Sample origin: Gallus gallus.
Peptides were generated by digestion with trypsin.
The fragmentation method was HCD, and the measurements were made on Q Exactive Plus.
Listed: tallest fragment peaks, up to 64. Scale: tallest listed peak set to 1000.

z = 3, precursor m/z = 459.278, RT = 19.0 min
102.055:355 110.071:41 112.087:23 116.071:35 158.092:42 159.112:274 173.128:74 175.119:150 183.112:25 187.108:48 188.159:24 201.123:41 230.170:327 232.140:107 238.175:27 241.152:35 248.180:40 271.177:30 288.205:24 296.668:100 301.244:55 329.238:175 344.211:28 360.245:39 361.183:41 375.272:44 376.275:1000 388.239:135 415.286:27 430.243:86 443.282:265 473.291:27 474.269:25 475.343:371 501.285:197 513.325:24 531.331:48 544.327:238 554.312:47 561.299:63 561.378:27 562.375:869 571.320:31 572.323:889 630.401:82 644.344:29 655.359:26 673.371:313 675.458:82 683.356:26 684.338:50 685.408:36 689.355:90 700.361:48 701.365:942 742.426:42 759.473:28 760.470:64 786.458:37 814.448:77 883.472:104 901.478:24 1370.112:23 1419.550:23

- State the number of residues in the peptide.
  8 residues.

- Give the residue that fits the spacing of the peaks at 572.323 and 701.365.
  The interval measures 129.042 and matches glutamate (E), residue mass 129.043.

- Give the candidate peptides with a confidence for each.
  [+229.1629]-VNEEISVK[+229.1629] (99%)

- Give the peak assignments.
  376.275,y1
701.365,b4
572.323,b3
562.375,y3
475.343,y2
102.055,immonium E
230.170,whole tag
673.371,a4
159.112,int SV-CO
443.282,b2
544.327,a3
329.238,b1
883.472,b6-H2O
675.458,y4
814.448,b5
173.128,int IS-CO
301.244,a1
684.338,b4-NH3
187.108,int SV
554.312,b3-H2O
201.123,int IS
786.458,a5
415.286,a2
238.175,y2++
683.356,b4-H2O
183.112,int IS-H2O
901.478,b6

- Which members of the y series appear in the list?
  y1, y2, y3 and y4.

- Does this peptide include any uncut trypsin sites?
  Missed sites: 0.